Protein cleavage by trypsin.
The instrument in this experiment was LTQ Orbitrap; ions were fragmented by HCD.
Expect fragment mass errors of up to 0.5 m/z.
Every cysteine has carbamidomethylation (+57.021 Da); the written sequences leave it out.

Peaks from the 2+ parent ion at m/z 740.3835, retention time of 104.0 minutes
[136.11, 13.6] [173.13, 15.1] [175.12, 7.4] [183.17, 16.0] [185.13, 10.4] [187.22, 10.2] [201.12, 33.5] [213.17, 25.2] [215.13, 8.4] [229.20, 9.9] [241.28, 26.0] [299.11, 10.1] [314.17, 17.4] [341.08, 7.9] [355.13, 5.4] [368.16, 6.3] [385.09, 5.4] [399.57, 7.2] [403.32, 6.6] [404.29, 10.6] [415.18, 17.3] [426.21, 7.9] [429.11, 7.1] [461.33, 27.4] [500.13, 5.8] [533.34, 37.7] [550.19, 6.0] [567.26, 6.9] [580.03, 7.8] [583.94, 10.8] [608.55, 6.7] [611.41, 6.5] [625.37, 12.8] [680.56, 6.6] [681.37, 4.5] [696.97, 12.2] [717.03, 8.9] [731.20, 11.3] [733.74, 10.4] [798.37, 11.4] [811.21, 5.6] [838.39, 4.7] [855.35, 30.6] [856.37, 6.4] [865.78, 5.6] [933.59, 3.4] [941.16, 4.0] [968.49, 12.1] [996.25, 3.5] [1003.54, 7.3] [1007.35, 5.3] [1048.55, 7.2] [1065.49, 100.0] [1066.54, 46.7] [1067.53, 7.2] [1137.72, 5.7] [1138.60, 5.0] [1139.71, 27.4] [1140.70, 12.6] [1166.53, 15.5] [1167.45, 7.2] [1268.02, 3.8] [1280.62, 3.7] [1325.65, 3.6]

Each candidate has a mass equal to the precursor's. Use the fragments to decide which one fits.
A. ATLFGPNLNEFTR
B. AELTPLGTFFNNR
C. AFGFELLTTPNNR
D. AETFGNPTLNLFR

Pick B, AELTPLGTFFNNR. A count of matched b and y ions gives 2 for A, 16 for B, 3 for C and 3 for D.

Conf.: 0.99
Peak annotations: 173.13: a2+, 175.12: y1+, 183.17: b2-H2O+, 201.12: b2+, 314.17: b3+, 385.09: y3-H2O+, 399.57: y6++, 403.32: y3+, 415.18: b4+, 533.34: y9++, 550.19: y4+, 583.94: y10++, 625.37: b6+, 731.20: precursor-H2O++, 798.37: y6+, 838.39: y7-NH3+, 855.35: y7+, 856.37: y7+ isotope, 968.49: y8+, 1048.55: y9-NH3+, 1065.49: y9+, 1066.54: y9+ isotope, 1166.53: y10+, 1167.45: y10+ isotope